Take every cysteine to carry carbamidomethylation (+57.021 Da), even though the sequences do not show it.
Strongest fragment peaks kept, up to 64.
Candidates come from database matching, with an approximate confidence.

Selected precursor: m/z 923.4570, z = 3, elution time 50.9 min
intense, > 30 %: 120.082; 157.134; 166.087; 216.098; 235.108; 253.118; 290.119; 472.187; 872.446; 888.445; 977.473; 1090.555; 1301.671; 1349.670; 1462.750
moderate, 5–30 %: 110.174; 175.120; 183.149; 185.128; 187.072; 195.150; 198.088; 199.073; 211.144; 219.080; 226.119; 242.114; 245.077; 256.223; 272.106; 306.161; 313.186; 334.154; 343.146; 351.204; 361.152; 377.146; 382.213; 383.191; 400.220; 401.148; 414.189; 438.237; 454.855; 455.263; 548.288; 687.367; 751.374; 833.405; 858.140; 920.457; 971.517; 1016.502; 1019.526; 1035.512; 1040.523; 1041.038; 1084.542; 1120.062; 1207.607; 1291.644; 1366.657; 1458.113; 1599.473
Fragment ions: 175.120 (y1 +R); 872.446 (y8); 1019.526 (y9 +F); 1090.555 (y10 +A); 1349.670 (y13 +SAT); 1462.750 (y14 +I); 1040.523 (y20++); 185.128 (b2 +AL); 313.186 (b3 +Q); 400.220 (b4 +S); 382.213 (b4-H2O); 383.191 (b4-NH3); 157.134 (a2); 290.119 (int(M[Oxidation]AA)); 120.082 (imm F)
First choice: ALQSM[Oxidation]AAMSSAQIISATAFHSSMALAR, probability 0.65; ALQSMAAM[Oxidation]SSAQIISATAFHSSMALAR, probability 0.20
These differ only in where the modification sits.
Precursor neutral mass: 2767.349 Da

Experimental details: Taxonomy: Homo sapiens. Protease used: trypsin. Fragmentation by HCD.